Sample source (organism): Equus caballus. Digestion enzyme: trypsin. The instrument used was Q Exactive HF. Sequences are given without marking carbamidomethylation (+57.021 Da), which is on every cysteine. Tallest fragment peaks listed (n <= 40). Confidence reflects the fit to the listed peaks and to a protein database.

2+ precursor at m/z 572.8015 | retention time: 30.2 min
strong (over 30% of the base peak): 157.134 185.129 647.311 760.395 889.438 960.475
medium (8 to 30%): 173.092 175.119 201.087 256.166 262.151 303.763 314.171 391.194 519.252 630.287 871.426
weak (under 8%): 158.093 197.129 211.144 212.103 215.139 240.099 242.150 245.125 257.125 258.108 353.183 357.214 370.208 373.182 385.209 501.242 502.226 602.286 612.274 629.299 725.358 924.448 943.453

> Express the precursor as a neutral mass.
Mass (neutral) 1143.588 Da, computed as (m/z − 1.00728) × 2.

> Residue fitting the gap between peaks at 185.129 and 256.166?
The residue matching the gap of 71.037 is alanine (A), residue mass 71.037.

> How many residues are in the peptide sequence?
A total of 10 residues.

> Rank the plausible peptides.
ALAELQQESR
Confidence: 99%

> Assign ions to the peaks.
| m/z | ion |
|---|---|
| 157.134 | a2 |
| 158.093 | y1-NH3 |
| 173.092 | AE-CO internal |
| 175.119 | y1 |
| 185.129 | b2 |
| 201.087 | AE internal |
| 240.099 | QE-H2O internal |
| 242.150 | LQ internal |
| 245.125 | y2-NH3 |
| 256.166 | b3 |
| 257.125 | QQ internal |
| 258.108 | QE internal |
| 262.151 | y2 |
| 314.171 | LAE internal |
| 357.214 | a4 |
| 370.208 | LQQ internal |
| 373.182 | y3-H2O |
| 385.209 | b4 |
| 391.194 | y3 |
| 501.242 | y4-H2O |
| 502.226 | y4-NH3 |
| 519.252 | y4 |
| 629.299 | y5-H2O |
| 630.287 | y5-NH3 |
| 647.311 | y5 |
| 760.395 | y6 |
| 871.426 | y7-H2O |
| 889.438 | y7 |
| 943.453 | y8-NH3 |
| 960.475 | y8 |

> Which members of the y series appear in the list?
y1, y2, y3, y4, y5, y6, y7 and y8.